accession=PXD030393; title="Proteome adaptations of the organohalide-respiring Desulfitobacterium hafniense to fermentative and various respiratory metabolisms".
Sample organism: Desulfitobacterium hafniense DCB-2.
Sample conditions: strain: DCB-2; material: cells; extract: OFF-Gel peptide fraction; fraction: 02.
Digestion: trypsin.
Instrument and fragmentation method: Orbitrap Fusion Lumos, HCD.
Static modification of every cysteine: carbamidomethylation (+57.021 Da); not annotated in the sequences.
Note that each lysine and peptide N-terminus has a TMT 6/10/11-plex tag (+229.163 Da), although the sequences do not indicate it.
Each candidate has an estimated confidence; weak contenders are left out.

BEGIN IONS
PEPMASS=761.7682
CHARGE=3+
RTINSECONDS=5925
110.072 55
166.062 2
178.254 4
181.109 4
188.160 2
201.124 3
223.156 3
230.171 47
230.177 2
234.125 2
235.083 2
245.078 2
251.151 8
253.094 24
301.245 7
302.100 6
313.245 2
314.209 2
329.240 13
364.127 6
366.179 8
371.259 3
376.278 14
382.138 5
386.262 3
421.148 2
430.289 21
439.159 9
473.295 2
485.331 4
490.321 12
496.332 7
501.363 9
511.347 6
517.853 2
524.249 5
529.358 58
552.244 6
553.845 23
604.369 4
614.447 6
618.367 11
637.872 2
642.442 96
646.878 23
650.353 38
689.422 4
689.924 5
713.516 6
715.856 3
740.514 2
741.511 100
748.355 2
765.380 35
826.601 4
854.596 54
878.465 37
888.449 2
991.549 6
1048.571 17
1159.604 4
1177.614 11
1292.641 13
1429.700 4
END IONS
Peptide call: VTVIVLHDEGILDCNK (very strong, 99%)
Theoretical neutral mass: 2282.2710 Da | Precursor mass error: +5.2 ppm | Bonds covered: 15 of 15 | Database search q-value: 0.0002 | Observed mass: 2282.283 Da | Residues whose order the peaks leave open: none
Peak identities: 110.072: Imm-H, 201.124: int. TV, 223.156: int. LH-28, 230.171: cleaved tag, 245.078: int. DE, 251.151: int. LH, 253.094: int. HD, 301.245: a1, 302.100: int. DEG, 314.209: int. TVI, 329.240: b1, 364.127: int. HDE-18, 366.179: int. LHD, 376.278: y1, 382.138: int. HDE, 430.289: b2, 439.159: int. HDEG, 473.295: y2-17, 490.321: y2, 496.332: b7^2, 501.363: a3, 511.347: b3-18, 529.358: b3, 553.845: b8^2, 614.447: a4, 618.367: b9^2, 637.872: b10-18^2, 642.442: b4, 646.878: b10^2, 650.353: y3, 713.516: a5, 741.511: b5, 748.355: y4-17, 765.380: y4, 826.601: a6, 854.596: b6, 878.465: y5, 991.549: y6, 1048.571: y7, 1159.604: y8-18, 1177.614: y8, 1292.641: y9, 1429.700: y10